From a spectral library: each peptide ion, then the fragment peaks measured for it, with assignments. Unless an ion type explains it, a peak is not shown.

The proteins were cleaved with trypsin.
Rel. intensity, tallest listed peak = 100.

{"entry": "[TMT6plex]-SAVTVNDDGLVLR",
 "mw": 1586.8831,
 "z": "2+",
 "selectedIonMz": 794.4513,
 "mzs": [112.087,158.093,171.114,175.120,185.166,213.160,230.171,270.183,271.177,286.140,288.203,289.208,317.203,360.246,370.227,370.249,388.240,402.127,459.314,487.310,540.349,557.378,560.359,570.347,588.358,669.416,672.405,687.427,801.470,901.479,902.476,916.497,1031.523,1088.545,1101.594],
 "intensities": [5,12,5,68,7,4,69,7,21,5,11,18,39,14,4,4,55,5,17,40,4,100,5,7,20,8,33,13,8,4,5,8,8,13,6],
 "annotation": ["Imm-R-NH3","y1-NH3","int(AV)","y1","int(LV-CO)","int(LV)","whole tag","int(GLV)","y2-NH3","int(DGL)","y2","a1","b1","a2","b2-H2O","y3-NH3","b2","int(NDDG)","a3","b3","y5-NH3","y5","a4","b4-H2O","b4","b5-H2O","y6","b5","b6","y8","y8 M+1","b7","b8","b9","y10"]}
Confidence: 99%

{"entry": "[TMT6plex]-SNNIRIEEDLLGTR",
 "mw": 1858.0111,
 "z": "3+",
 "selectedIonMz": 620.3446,
 "mzs": [112.087,158.092,175.119,230.170,259.140,316.160,333.188,407.739,431.245,446.271,517.293,545.286,559.355,593.324,650.837,658.369,674.382,707.379,763.917,797.444,803.426,932.466,1045.546],
 "intensities": [8,23,47,100,7,8,11,11,8,9,8,39,45,11,95,10,15,25,9,14,18,13,10],
 "annotation": ["Imm-R-NH3","y1-NH3","y1","whole tag","y2-NH3","y3-NH3","y3","b5++","b2","y4","a3","b3","y5","b8++","b9++","b4","y6","b10++","b11++","b5-NH3","y7","y8","y9"]}
Confidence: 99%

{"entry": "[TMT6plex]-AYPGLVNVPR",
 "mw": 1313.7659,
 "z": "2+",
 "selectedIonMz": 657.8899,
 "mzs": [112.087,136.076,155.081,158.092,175.119,214.118,230.170,255.145,268.165,272.171,273.212,301.207,367.234,371.240,436.276,464.272,468.257,481.276,485.282,580.345,584.350,618.344,703.434,731.428,754.458,830.496,834.483,851.508,944.539,1014.572,1043.604],
 "intensities": [8,10,5,8,26,8,100,37,11,32,37,83,8,6,27,45,7,11,7,15,5,31,12,52,10,21,4,66,28,20,5],
 "annotation": ["Imm-R-NH3","Imm-Y","int(PG)","y1-NH3","y1","int(VN)","whole tag","y2-NH3","int(PGL)","y2","a1","b1","int(PGLV)","y3","a2","b2","y4-NH3","int(PGLVN)","y4","int(PGLVNV)","y5","b4","a5","b5","y7","b6","y8-NH3","y8","b7","y9","b8"]}
Confidence: 99%

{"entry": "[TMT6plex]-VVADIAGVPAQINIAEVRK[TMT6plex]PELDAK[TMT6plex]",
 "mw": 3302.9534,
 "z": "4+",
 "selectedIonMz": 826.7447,
 "mzs": [141.102,169.097,227.102,228.134,230.170,242.148,297.155,301.243,329.238,376.275,428.306,447.312,499.343,505.319,562.341,614.370,675.420,699.455,727.453,757.475,784.132,798.491,855.512,901.511,914.058,926.586,954.580,962.565,971.077,1027.618,1083.135,1091.648,1127.165,1167.180,1175.694],
 "intensities": [6,10,4,5,50,7,32,10,20,22,14,46,9,6,5,78,6,4,35,11,50,24,100,6,7,12,34,6,19,14,4,6,10,4,43],
 "annotation": ["int(PA-CO)","int(PA)","int(PE)","int(IN)","whole tag","int(QI)","int(PAQ)","a1","b1","y1","b2","y2","b3","y9+++","y3","b4","y4","a5","b5","y9++","y17+++","b6","b7","y6","y12++","a8","b8","y13-NH3++","y13++","y14++","y15-NH3++","y15++","y16++","y17-NH3++","y17++"]}
Confidence: 99%

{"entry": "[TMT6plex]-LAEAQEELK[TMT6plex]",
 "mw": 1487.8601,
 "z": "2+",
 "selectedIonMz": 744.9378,
 "mzs": [173.092,200.102,201.087,230.170,258.108,315.259,343.254,376.275,386.297,414.290,489.360,515.338,543.333,600.388,614.369,618.402,714.438,729.436,742.429,747.443,843.479,857.493,858.479,871.468,875.501,946.538,972.517,1000.512,1075.585,1113.597,1146.617],
 "intensities": [3,3,4,100,3,24,36,46,6,25,21,6,33,3,19,13,3,3,10,9,4,3,3,11,8,14,2,15,7,4,14],
 "annotation": ["int(AE-CO)","int(AQ)","int(AE)","whole tag","int(QE)","a1","b1","y1","a2","b2","y2","a3","b3","y3-H2O","b4","y3","a5","y4-H2O","b5","y4","a6","y5-H2O","y5-NH3","b6","y5","y6","a7","b7","y7","b8","y8"]}
Confidence: 99%

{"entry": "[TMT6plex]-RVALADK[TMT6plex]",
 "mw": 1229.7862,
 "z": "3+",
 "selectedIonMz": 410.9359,
 "mzs": [112.087,193.639,230.170,278.691,335.233,370.753,376.275,386.272,428.265,468.313,491.302,539.349,556.376,562.339,641.467,652.433,669.461,675.423,723.471,746.463,838.497,855.522],
 "intensities": [5,26,67,15,9,8,100,8,63,61,56,95,8,66,7,28,7,10,6,6,7,12],
 "annotation": ["Imm-R-NH3","b1++","whole tag","b3++","b4++","b5++","y1","b1","b6++","b2-NH3","y2","b3-NH3","b3","y3","a4","b4-NH3","b4","y4","b5-NH3","y5","b6-NH3","b6"]}
Confidence: 99%